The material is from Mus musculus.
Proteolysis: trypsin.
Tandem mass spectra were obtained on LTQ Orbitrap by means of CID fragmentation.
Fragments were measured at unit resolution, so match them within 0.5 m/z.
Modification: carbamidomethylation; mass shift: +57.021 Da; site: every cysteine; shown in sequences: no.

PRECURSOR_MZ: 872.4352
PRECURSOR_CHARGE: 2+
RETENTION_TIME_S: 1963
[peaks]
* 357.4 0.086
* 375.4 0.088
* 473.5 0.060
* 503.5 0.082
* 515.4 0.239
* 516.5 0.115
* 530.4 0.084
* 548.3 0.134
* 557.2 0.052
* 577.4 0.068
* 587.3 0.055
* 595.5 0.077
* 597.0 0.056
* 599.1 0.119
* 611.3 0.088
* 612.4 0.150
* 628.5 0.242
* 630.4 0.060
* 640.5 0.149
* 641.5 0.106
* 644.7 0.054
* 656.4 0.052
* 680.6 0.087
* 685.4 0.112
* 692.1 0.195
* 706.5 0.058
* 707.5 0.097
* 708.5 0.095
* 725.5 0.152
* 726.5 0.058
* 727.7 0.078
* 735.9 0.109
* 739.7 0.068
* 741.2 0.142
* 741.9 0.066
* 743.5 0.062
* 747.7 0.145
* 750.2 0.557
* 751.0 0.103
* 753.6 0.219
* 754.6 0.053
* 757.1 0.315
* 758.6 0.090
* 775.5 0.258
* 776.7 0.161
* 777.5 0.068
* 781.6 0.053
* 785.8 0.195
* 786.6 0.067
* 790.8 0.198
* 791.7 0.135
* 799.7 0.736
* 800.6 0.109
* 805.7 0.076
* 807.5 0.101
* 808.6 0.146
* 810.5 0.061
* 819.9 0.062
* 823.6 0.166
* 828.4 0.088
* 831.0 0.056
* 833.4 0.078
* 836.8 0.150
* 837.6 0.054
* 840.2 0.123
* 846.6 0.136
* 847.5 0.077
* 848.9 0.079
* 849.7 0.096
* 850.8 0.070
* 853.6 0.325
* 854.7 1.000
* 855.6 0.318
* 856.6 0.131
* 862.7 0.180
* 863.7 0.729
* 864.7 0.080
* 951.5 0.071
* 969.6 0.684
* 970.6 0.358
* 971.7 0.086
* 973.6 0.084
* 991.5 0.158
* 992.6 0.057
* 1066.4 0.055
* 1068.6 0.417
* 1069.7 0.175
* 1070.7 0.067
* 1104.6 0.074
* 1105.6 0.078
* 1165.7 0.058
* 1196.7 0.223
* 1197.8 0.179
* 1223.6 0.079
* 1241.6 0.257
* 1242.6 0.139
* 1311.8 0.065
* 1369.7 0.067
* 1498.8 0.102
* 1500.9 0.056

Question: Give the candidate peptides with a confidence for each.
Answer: MTEADKVSELHQEVK - 99%

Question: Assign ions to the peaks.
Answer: y3 375.4; y4 503.5; b5 548.3; y10 2+ 599.1; y5 640.5; y11 2+ 656.4; b12 2+ 685.4; y12 2+ 692.1; b13 2+ 750.2; y6 753.6; y6 iso1 754.6; b7 775.5; b14 2+ 799.7; parent-H2O 2+ 863.7; y8-H2O 951.5; y8 969.6; y8 iso1 970.6; b9 991.5; b9 iso1 992.6; y9 1068.6; y9 iso1 1069.7; b10 1104.6; y10 1196.7; y10 iso1 1197.8; b11-H2O 1223.6; b11 1241.6; b11 iso1 1242.6; y11 1311.8; b12 1369.7; b13 1498.8

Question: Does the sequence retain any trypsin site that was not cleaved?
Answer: Count: 1. Location: after K6.

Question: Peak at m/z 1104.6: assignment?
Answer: The ion b10 accounts for m/z 1104.6: the first 10 residues (MTEADKVSEL), charge 1+.

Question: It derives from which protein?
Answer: Protein kinase C and casein kinase substrate in neurons protein 1 (Pacsin1, Q61644), residues 85 to 99.